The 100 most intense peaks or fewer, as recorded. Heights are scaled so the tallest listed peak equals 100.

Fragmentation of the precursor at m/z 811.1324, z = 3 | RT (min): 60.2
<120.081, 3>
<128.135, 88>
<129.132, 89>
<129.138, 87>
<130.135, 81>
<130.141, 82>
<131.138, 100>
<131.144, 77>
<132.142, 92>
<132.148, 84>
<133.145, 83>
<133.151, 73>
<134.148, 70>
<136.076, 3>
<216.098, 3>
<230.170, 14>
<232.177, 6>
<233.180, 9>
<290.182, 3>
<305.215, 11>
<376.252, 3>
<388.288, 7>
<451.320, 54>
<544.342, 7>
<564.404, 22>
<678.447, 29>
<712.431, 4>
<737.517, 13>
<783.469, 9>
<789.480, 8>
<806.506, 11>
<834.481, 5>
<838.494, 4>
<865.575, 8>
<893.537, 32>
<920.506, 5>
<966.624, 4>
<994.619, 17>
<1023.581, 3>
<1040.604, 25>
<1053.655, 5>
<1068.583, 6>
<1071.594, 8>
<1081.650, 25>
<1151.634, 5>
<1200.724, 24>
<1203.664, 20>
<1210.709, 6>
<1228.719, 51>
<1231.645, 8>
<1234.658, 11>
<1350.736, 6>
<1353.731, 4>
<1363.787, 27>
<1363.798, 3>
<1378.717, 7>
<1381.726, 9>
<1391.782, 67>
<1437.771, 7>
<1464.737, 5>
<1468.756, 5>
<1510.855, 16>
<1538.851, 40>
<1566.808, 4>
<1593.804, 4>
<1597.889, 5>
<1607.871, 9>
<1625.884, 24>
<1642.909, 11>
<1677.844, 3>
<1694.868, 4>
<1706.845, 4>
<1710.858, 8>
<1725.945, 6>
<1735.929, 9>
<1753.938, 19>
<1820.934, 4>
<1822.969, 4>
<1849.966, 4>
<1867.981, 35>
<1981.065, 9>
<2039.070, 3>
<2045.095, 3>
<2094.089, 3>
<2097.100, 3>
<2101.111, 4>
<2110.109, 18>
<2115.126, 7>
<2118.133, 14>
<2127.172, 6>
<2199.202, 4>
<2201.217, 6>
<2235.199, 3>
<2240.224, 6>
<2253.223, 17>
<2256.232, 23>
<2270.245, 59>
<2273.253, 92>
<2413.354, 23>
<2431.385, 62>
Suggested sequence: [TMTpro]-K[TMTpro]QESFYFSQNIK[TMTpro]
Posterior probability: 0.99
Also possible: none close
PTMs: a TMTpro tag on the N-terminus, a TMTpro tag on K1 and a TMTpro tag on K12
Molecular formula: C94[13C]21H178N20[15N]6O30
Monoisotopic mass: 2430.3729 Da
Share of listed intensity explained: 79%
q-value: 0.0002
Taxon: Rattus norvegicus
Observed mass: 2430.375 Da
Identified fragments:
mz,ion
131.138,reporter ion
132.142,reporter ion
129.132,reporter ion
128.135,reporter ion
129.138,reporter ion
132.148,reporter ion
133.145,reporter ion
130.141,reporter ion
130.135,reporter ion
131.144,reporter ion
133.151,reporter ion
134.148,reporter ion
1391.782,b6
2431.385,parent
451.320,y1
1228.719,b5
1538.851,b7
1867.981,b10
893.537,y5
678.447,y3
1363.787,a6
1040.604,y6
1081.650,b4
1200.724,a5
1625.884,b8
564.404,y2
1203.664,y7
1753.938,b9
994.619,b3
1510.855,a7
737.517,b1
806.506,y4
305.215,whole tag
1607.871,b8-H2O
1735.929,b9-H2O
1981.065,b11
865.575,b2
789.480,y4-NH3
1437.771,y9
1350.736,y8
1725.945,a9
1210.709,b5-H2O
1597.889,a8
1053.655,a4
1566.808,y10
1694.868,y11
966.624,a3
1849.966,b10-H2O
120.081,F immonium
1023.581,y6-NH3
136.076,Y immonium
1677.844,y11-NH3
216.098,internal SQ

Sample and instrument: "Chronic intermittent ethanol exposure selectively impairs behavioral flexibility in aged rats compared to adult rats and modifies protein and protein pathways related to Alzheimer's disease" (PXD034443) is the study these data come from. Sample: Rattus norvegicus. Sample conditions: material: hippocampus; time: aged (70 weeks old at start); tmt mix: ethanol gavage and water gavage rats; fraction: 14. Proteins were subjected to digestion with trypsin. Mass spectrometer used: Q Exactive HF.